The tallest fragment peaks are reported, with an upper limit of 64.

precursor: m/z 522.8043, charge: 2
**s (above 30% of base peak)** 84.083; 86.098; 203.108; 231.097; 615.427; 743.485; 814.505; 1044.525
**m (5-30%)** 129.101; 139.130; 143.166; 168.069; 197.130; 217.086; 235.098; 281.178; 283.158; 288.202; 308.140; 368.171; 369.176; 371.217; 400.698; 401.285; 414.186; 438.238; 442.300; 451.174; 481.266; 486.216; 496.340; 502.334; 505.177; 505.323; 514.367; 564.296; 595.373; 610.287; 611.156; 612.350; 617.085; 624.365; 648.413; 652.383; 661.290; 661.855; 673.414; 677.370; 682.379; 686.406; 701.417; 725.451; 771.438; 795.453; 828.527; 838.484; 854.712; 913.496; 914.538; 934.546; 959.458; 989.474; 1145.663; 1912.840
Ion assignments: 288.20 y2, 401.29 y3, 514.37 y4, 615.43 y5, 743.49 y6, 814.51 y7, 231.10 b2, 913.50 b8, 725.45 y6-18, 203.11 a2, 86.10 L/I immonium
Likeliest peptide: TEAQTLLRL
Est. probability: 99%
Not ruled out: nothing close
Elemental formula: C45H81N13O15
Precursor mass error: -3.3 ppm
Explained intensity: 37%
Bond coverage: 7 of 8
Species: Homo sapiens
Precursor neutral mass: 1043.594 Da
Residues the ladder does not order: T1-E2

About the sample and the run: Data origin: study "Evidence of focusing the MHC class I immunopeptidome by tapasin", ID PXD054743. The sample is from Homo sapiens. Sample details: strain: LCL 721.220; material: B-lymphoblast cell line; genotype: HLA-B*44:05 W147A mutant with tapasin; extract: MHC class I immunoaffinity purified peptides, acid eluted; fraction: 3. Digestion: none; peptides measured without protease treatment. Which instrument? TripleTOF 5600.